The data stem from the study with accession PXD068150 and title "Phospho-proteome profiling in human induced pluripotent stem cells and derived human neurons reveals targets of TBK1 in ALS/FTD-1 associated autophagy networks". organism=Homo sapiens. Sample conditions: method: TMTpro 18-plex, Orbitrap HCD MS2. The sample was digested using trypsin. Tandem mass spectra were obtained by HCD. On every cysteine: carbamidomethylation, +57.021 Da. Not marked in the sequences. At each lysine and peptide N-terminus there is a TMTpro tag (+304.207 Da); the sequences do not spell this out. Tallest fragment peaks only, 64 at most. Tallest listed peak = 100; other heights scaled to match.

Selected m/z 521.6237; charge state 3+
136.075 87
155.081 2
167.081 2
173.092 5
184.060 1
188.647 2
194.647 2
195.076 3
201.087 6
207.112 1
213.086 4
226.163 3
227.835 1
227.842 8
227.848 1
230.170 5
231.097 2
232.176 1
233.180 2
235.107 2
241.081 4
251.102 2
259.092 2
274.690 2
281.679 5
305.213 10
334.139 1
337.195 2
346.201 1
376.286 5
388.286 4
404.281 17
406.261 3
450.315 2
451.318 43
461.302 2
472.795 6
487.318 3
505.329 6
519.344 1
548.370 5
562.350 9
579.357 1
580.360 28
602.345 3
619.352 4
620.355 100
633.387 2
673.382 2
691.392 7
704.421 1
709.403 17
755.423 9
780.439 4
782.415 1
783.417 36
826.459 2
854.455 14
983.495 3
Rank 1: VTDYAEEK, near certain, 99%
Modifications: only the fixed ones
Monoisotopic mass: 1561.8485 Da
Precursor mass error: +0.5 ppm
Backbone bonds with an ion: 7 of 7
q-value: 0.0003
Source protein: Huntingtin-interacting protein K (HYPK, Q9NX55)
Protein's organism: Homo sapiens
Order not shown by the fragments: none
Matched peaks:
451.318  y1
226.163  y1 2+
580.360  y2
709.403  y3
780.439  y4
404.281  b1
505.329  b2
620.355  b3
783.417  b4
854.455  b5
983.495  b6
562.350  y2-H2O
281.679  y2-H2O 2+
691.392  y3-H2O
346.201  y3-H2O 2+
487.318  b2-H2O
602.345  b3-H2O
376.286  a1
755.423  a4
826.459  a5
173.092  internal-AE-CO
201.087  internal-AE
207.112  internal-YA-CO
231.097  internal-EE-CO
235.107  internal-YA
241.081  internal-EE-H2O
259.092  internal-EE
136.075  imm(Y)
305.213  intact tag